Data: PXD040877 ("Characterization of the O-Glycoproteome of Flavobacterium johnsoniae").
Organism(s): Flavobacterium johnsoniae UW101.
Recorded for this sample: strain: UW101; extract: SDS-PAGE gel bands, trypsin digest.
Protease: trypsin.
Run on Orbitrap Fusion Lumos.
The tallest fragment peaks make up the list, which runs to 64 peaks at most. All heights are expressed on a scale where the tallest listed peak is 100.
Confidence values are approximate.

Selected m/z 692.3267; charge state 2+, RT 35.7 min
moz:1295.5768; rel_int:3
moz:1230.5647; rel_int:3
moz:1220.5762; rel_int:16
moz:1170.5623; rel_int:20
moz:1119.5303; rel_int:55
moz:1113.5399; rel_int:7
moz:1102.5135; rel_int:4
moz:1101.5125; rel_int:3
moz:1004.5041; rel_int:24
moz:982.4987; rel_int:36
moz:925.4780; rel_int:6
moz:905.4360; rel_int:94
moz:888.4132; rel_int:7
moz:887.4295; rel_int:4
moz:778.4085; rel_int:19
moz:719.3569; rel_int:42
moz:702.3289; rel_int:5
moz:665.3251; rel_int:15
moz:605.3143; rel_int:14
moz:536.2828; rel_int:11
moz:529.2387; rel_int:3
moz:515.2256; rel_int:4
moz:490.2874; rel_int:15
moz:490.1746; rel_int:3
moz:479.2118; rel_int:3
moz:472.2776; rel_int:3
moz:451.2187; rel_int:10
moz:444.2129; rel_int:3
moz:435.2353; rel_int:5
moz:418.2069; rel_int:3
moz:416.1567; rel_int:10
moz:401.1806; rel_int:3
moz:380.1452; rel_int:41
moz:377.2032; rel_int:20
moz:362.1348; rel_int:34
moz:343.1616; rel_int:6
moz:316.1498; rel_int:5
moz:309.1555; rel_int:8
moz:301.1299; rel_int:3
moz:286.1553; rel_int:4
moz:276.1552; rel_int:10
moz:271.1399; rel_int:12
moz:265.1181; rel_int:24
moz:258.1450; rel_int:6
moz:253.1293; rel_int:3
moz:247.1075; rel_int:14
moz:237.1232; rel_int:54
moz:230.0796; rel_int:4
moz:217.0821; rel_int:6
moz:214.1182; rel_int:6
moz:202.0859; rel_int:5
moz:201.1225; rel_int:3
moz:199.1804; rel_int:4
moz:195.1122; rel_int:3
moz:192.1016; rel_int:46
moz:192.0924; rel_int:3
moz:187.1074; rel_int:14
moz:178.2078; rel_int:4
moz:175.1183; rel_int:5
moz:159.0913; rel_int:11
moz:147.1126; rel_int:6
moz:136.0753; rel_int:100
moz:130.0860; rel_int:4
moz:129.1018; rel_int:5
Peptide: YTDVWNDLTEK (99%)
Modifications: none; Theoretical neutral mass: 1382.6354 Da; Error: +2.5 ppm; Matched intensity: 73%; Bonds covered: 10 of 10; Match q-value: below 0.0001; Organism: Flavobacterium johnsoniae; Residues whose order the peaks leave open: none
Peaks accounted for:
129.1018,y1-H2O
130.0860,y1-NH3
136.0753,Y immonium
147.1126,y1
159.0913,W immonium
217.0821,int TD
237.1232,a2
247.1075,b2-H2O
258.1450,y2-H2O
265.1181,b2
276.1552,y2
286.1553,int VW
301.1299,int WN
316.1498,int TDV
343.1616,int NDL
362.1348,b3-H2O
377.2032,y3
380.1452,b3
401.1806,int DVW
416.1567,int WND
444.2129,y7-H2O²⁺
451.2187,a4
472.2776,y4-H2O
479.2118,b4
490.2874,y4
515.2256,int DVWN
529.2387,int WNDL
605.3143,y5
702.3289,y6-NH3
719.3569,y6
887.4295,y7-H2O
888.4132,y7-NH3
905.4360,y7
1004.5041,y8
1101.5125,y9-H2O
1102.5135,y9-NH3
1119.5303,y9
1220.5762,y10